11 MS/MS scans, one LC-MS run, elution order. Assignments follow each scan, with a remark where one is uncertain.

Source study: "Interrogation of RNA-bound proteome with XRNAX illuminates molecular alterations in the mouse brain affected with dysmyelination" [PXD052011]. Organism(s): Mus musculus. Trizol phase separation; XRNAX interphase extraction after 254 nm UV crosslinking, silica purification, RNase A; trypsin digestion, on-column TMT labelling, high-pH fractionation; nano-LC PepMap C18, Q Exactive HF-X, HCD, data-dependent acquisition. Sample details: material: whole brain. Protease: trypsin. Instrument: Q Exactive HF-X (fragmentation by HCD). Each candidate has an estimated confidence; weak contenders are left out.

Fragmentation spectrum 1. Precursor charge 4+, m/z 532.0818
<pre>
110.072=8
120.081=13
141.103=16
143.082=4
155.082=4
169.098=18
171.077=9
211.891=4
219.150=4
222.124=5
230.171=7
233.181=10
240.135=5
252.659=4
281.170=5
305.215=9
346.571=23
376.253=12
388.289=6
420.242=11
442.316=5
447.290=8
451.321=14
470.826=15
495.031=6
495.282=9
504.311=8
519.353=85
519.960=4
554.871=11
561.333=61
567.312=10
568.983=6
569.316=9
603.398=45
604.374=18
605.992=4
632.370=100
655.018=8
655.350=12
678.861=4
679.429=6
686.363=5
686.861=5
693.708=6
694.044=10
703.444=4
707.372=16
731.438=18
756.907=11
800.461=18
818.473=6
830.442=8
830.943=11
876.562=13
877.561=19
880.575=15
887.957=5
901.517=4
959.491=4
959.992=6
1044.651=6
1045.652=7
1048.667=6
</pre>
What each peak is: int PA-CO at 141.103, int PG at 155.082, int PA at 169.098, intact tag at 305.215, y4^3+ at 346.571, b1 at 376.253, y2^2+ at 442.316, b2 at 447.290, y1 at 451.321, y3^2+ at 470.826, b3 at 504.311, y4^2+ at 519.353, y5^2+ at 554.871, b4 at 561.333, y6^2+ at 603.398, a5 at 604.374, b5 at 632.370, a6 at 703.444, b6 at 731.438, b7-H2O at 800.461, b7 at 818.473, b8-H2O at 901.517
Putative peptide: (+304.21)-AAGGAVSTPAPGK(+304.21)K(+304.21) at M+1
Confidence: very strong, 99%
Bond coverage: 13 of 13; Organism: Mus musculus; Neutral mass: 2124.298 Da (M+1 peak)

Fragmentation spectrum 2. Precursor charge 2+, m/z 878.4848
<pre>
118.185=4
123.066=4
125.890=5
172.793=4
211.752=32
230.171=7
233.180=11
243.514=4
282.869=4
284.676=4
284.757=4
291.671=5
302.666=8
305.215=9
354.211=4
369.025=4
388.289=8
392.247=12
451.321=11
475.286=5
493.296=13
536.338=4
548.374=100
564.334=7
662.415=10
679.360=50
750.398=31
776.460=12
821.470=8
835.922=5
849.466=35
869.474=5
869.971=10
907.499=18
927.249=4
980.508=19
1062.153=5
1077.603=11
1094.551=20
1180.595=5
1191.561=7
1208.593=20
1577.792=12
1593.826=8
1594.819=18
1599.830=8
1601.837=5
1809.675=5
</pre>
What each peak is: intact tag at 305.215, b1 at 392.247, y1 at 451.321, b2-H2O at 475.286, b2 at 493.296, a3 at 536.338, y2 at 548.374, b3 at 564.334, y3 at 662.415, b4 at 679.360, b5 at 750.398, y4 at 776.460, a6 at 821.470, b6 at 849.466, p-H2O^2+ at 869.474, p-NH3^2+ at 869.971, y5 at 907.499, b7 at 980.508, y7 at 1077.603, b8 at 1094.551, a9 at 1180.595, b9-NH3 at 1191.561, b9 at 1208.593
Putative peptide: (+304.21)-STADAVMNNPK(+304.21)
Confidence: very strong, 99%
Bond coverage: 10 of 10; Organism: Bos taurus; Neutral mass: 1754.955 Da; Cleavage: one end was not made by the enzyme

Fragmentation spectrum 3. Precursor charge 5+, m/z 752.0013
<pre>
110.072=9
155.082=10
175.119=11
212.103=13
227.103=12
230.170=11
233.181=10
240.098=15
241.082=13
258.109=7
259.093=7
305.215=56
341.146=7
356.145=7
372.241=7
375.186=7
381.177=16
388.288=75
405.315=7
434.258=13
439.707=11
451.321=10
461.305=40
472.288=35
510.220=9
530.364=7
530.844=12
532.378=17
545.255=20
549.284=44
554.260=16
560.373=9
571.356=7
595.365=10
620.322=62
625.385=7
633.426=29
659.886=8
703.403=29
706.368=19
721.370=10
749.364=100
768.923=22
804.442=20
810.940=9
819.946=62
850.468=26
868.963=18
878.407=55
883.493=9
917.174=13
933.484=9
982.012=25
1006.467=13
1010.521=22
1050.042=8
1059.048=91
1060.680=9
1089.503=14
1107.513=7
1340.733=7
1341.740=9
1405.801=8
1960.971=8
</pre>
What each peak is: int PG at 155.082, y1 at 175.119, int PE at 227.103, int EQ-H2O at 240.098, int EE-H2O at 241.082, int EQ at 258.109, int EE at 259.093, intact tag at 305.215, int PEE at 356.145, int PGPE at 381.177, b1 at 434.258, y4 at 472.288, int PGPEE at 510.220, int K(+304.21)P at 530.364, y7^2+ at 530.844, int VK(+304.21) at 532.378, b2 at 549.284, y5 at 571.356, y8^2+ at 595.365, b3 at 620.322, int TVK(+304.21) at 633.426, y9^2+ at 659.886, y10^2+ at 703.403, y17^3+ at 706.368, a4 at 721.370, b4 at 749.364, y11^2+ at 768.923, y12^2+ at 804.442, b9-H2O^2+ at 810.940, b9^2+ at 819.946, y18^3+ at 850.468, y13^2+ at 868.963, b5 at 878.407, y19^3+ at 883.493, y20^3+ at 917.174, y14^2+ at 933.484, y15^2+ at 982.012, b6 at 1006.467, y16^2+ at 1010.521, y17-H2O^2+ at 1050.042, y17^2+ at 1059.048, y7 at 1060.680, b7-H2O at 1089.503, b7 at 1107.513, y10 at 1405.801
Putative peptide: (+304.21)-EDAEEQTVK(+304.21)PGPEEAMSEEGK(+304.21)VPLSR at M+1
Confidence: very strong, 99%
Bond coverage: 22 of 25; Organism: Mus musculus; Neutral mass: 3754.970 Da (M+1 peak)

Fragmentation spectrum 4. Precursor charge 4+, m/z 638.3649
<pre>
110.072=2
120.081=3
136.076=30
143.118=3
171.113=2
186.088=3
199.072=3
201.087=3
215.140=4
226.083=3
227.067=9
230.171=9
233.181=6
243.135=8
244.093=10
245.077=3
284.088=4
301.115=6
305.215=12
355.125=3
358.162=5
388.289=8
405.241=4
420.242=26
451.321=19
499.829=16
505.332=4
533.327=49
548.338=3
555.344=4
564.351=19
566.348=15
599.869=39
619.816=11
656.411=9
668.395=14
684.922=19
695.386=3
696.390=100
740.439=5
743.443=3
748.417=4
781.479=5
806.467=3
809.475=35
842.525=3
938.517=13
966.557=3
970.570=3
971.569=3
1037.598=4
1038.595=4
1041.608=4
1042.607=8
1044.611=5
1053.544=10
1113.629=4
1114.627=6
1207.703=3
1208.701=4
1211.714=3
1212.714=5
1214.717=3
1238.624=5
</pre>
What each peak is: immonium Y at 136.076, int GL-CO at 143.118, int GL at 171.113, int QG at 186.088, int AE at 201.087, int LE-CO at 215.140, int ED-H2O at 227.067, int LE at 243.135, int DQ at 244.093, int ED at 245.077, int DQG at 301.115, intact tag at 305.215, int LED at 358.162, b1 at 420.242, y1 at 451.321, y3^2+ at 499.829, a2 at 505.332, b2 at 533.327, y2-H2O at 548.338, y4-H2O^2+ at 555.344, y4^2+ at 564.351, y2 at 566.348, y5^2+ at 599.869, y6^2+ at 656.411, a3 at 668.395, y7^2+ at 684.922, b3 at 696.390, y8-NH3^2+ at 740.439, int AEK(+304.21)D at 748.417, a4 at 781.479, y9^2+ at 806.467, b4 at 809.475, b5 at 938.517, b6 at 1053.544, b8 at 1238.624
Putative peptide: (+304.21)-DLYLEDQGLAEK(+304.21)DK(+304.21) at M+1
Confidence: very strong, 99%
Bond coverage: 13 of 13; Organism: Mus musculus; Neutral mass: 2549.430 Da (M+1 peak)

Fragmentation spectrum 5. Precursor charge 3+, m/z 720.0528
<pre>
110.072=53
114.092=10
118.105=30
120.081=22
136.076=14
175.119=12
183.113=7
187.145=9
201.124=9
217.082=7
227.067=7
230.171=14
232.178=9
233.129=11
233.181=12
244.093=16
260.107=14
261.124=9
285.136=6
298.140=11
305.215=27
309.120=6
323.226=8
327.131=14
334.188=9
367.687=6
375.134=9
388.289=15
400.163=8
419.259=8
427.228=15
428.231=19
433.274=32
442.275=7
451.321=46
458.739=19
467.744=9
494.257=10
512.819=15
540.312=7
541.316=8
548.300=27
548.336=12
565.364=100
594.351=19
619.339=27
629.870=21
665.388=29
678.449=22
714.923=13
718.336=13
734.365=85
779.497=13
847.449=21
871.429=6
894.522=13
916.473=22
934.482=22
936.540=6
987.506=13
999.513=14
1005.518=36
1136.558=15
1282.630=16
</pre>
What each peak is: int IS-H2O at 183.113, int IS at 201.124, int DT at 217.082, int QD at 244.093, int MQ at 260.107, intact tag at 305.215, int MQD at 375.134, b1 at 433.274, y1 at 451.321, b2 at 548.300, y2-NH3 at 548.336, y2 at 565.364, b3 at 619.339, y3 at 678.449, b4 at 734.365, y4 at 779.497, b5 at 847.449, y5 at 894.522, b6-H2O at 916.473, b6 at 934.482, b7-H2O at 987.506, b7 at 1005.518, b8 at 1136.558
Putative peptide: (+304.21)-QN(+0.98)ADISAMQDTINK(+304.21)
Confidence: very strong, 98%
Bond coverage: 13 of 13; Organism: Mus musculus; Neutral mass: 2157.137 Da

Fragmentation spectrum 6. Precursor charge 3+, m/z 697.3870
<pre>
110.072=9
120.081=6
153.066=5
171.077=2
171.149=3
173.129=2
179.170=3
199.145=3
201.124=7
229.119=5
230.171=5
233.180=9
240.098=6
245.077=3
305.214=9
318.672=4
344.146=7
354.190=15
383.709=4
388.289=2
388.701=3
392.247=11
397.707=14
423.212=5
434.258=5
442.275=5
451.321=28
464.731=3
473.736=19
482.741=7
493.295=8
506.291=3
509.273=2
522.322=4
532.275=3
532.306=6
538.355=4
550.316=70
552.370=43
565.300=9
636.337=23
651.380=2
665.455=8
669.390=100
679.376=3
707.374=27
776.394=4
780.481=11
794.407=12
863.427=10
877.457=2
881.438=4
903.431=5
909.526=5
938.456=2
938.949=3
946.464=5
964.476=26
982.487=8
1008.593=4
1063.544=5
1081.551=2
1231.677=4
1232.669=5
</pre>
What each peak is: intact tag at 305.214, int VED at 344.146, b1 at 434.258, y1 at 451.321, y2 at 552.370, b2 at 565.300, b3 at 636.337, y3 at 665.455, a4 at 679.376, b4 at 707.374, b5-H2O at 776.394, y4 at 780.481, b5 at 794.407, b6-H2O at 863.427, b6 at 881.438, y5 at 909.526, b7-H2O at 964.476, b7 at 982.487, y6 at 1008.593, b8-H2O at 1063.544, b8 at 1081.551
Putative peptide: (+304.21)-EMAASSTVVEDITK(+304.21) at M+1
Confidence: very strong, 99%
Bond coverage: 13 of 13; Organism: Mus musculus; Neutral mass: 2089.139 Da (M+1 peak)

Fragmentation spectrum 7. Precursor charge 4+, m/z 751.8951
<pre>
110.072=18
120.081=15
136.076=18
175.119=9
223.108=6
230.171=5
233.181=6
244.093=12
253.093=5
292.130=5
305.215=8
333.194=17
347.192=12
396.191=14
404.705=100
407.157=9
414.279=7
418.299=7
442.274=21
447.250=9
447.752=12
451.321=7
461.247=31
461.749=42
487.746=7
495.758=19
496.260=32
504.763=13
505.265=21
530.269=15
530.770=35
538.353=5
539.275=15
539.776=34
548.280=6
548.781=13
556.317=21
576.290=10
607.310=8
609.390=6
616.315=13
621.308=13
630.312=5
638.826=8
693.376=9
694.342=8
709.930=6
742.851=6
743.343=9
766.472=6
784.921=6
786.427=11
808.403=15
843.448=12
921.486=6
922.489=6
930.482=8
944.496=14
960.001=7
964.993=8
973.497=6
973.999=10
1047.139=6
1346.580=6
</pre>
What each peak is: immonium H at 110.072, immonium F at 120.081, immonium Y at 136.076, y1 at 175.119, intact tag at 305.215, b1 at 418.299, y4 at 576.290, y6 at 786.427, y7 at 843.448, y8 at 944.496, b15^2+ at 973.497, b15^2+ 13C at 973.999
Putative peptide: (+304.21)-LLEGEETRFSTFSGSITGPLYTHR at M+2
Confidence: strong, 90%
Bond coverage: 7 of 23; Organism: Mus musculus; Neutral mass: 3003.551 Da (M+2 peak)

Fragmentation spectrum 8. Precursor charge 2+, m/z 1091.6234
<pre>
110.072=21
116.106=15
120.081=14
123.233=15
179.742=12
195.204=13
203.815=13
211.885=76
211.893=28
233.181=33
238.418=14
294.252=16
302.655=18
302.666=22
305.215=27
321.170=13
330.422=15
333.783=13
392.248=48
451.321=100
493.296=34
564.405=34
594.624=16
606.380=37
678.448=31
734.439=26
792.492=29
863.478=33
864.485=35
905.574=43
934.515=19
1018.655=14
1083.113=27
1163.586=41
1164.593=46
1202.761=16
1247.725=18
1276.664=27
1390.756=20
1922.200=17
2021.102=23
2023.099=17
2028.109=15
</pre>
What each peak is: intact tag at 305.215, b1 at 392.248, y1 at 451.321, b2 at 493.296, y2 at 564.405, b3 at 606.380, y3 at 678.448, b4 at 734.439, y4 at 792.492, b5 at 863.478, b5 13C at 864.485, y5 at 905.574, b6 at 934.515, y6 at 1018.655, b8 at 1163.586, b8 13C at 1164.593, y8 at 1247.725, b9 at 1276.664
Putative peptide: (+304.21)-STLQEANDILNNLK(+304.21) at M+1
Confidence: very strong, 99%
Bond coverage: 12 of 13; Organism: Mus musculus; Neutral mass: 2181.232 Da (M+1 peak)

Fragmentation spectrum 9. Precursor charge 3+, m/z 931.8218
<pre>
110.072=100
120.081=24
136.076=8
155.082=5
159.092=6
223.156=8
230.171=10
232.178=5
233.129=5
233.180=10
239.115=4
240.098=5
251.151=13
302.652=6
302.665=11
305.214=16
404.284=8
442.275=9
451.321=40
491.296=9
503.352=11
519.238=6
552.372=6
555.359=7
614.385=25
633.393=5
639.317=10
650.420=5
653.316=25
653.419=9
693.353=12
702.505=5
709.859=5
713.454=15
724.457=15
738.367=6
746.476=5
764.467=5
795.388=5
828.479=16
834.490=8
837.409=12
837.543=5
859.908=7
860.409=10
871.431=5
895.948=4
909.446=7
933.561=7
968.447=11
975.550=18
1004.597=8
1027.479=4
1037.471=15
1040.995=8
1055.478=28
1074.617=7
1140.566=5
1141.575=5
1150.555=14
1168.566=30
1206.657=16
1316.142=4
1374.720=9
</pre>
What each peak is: immonium H at 110.072, immonium F at 120.081, immonium Y at 136.076, immonium W at 159.092, int LH-CO at 223.156, int LH at 251.151, intact tag at 305.214, y1 at 451.321, b1 at 491.296, y2 at 614.385, b9^2+ at 653.316, b3 at 693.353, b10^2+ at 709.859, y3 at 713.454, b11^2+ at 738.367, b12^2+ at 795.388, y4 at 828.479, b5 at 837.409, b13^2+ at 859.908, b13^2+ 13C at 860.409, b14^2+ at 909.446, b6 at 968.447, y5 at 975.550, a7 at 1027.479, b7-H2O at 1037.471, b7 at 1055.478, y6 at 1074.617, a8 at 1140.566, a8 13C at 1141.575, b8-H2O at 1150.555, b8 at 1168.566, y9 at 1374.720
Putative peptide: (+304.21)-WSDGSMSLHLGNEVFDVYK(+304.21) at M+1
Confidence: very strong, 99%
Bond coverage: 16 of 18; Organism: Mus musculus; Neutral mass: 2792.444 Da (M+1 peak)

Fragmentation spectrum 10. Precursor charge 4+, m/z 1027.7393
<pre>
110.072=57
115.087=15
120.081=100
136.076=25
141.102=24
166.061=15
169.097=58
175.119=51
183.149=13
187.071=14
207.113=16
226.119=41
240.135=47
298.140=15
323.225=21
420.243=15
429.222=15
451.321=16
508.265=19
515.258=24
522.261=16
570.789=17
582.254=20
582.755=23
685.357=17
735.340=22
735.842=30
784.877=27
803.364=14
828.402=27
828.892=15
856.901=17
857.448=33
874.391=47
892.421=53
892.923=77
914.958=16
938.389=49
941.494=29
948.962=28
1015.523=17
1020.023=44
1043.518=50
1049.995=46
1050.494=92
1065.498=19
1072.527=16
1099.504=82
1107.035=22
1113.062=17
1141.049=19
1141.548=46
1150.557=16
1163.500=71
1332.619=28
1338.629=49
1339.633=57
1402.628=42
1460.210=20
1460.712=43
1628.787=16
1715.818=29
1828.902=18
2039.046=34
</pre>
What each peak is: immonium H at 110.072, immonium F at 120.081, immonium Y at 136.076, y1 at 175.119, int APA at 240.135, int EAP at 298.140, b1 at 420.243, y10^2+ at 582.254, y10^2+ 13C at 582.755, b10^2+ at 735.340, b10^2+ 13C at 735.842, b11^2+ at 784.877, b5 at 828.402, b13^2+ at 856.901, y8-CH4SO at 874.391, b14^2+ at 892.421, b14^2+ 13C at 892.923, y8 at 938.389, b6 at 941.494, b15^2+ at 948.962, b17^2+ at 1049.995, b17^2+ 13C at 1050.494, b7 at 1072.527, y10-CH4SO at 1099.504, b19-H2O^2+ at 1141.049, b19-H2O^2+ 13C at 1141.548, y10 at 1163.500, b9 at 1332.619, y13-CH4SO at 1338.629, y13-CH4SO 13C at 1339.633, y13 at 1402.628
Putative peptide: (+304.21)-DASSYLMMEHVSGALSDLSFGEAPAAPQPSM(+15.99)SSEER at M+3
Confidence: moderate, 80%
Runners-up: (+304.21)-DASSYLMMEHVSGALSDLSFGEAPAAPQP(+15.99)SMSSEER at M+3, very weak, 5%
Organism: Mus musculus; Neutral mass: 4106.928 Da (M+3 peak)

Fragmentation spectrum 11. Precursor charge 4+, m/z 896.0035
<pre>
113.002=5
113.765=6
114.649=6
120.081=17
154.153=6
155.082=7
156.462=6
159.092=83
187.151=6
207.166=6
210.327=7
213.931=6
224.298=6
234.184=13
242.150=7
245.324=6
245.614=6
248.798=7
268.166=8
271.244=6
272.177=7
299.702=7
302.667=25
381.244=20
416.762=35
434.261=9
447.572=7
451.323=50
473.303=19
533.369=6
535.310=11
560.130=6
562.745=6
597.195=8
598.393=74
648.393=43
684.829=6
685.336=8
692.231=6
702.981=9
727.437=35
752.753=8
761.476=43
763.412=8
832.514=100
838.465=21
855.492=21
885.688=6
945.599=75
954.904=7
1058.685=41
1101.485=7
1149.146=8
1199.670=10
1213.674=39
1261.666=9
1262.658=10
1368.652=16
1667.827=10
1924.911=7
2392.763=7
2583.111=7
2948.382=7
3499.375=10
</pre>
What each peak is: immonium F at 120.081, int PG at 155.082, immonium W at 159.092, int LQ at 242.150, int LPG at 268.166, y2^2+ at 299.702, b1 at 434.261, y1 at 451.323, b2 at 535.310, y2 at 598.393, b3 at 648.393, y3 at 727.437, b4 at 761.476, b5 at 832.514, y4-NH3 at 838.465, y4 at 855.492, b6 at 945.599, b7 at 1058.685, b19^2+ at 1149.146, b20^2+ at 1213.674, y19^2+ at 1261.666
Putative peptide: (+304.21)-ETLLALLPGLSISAHQNYAEWLQEFK(+304.21) at M+1
Confidence: very strong, 99%
Bond coverage: 13 of 25; Organism: Mus musculus; Neutral mass: 3579.985 Da (M+1 peak)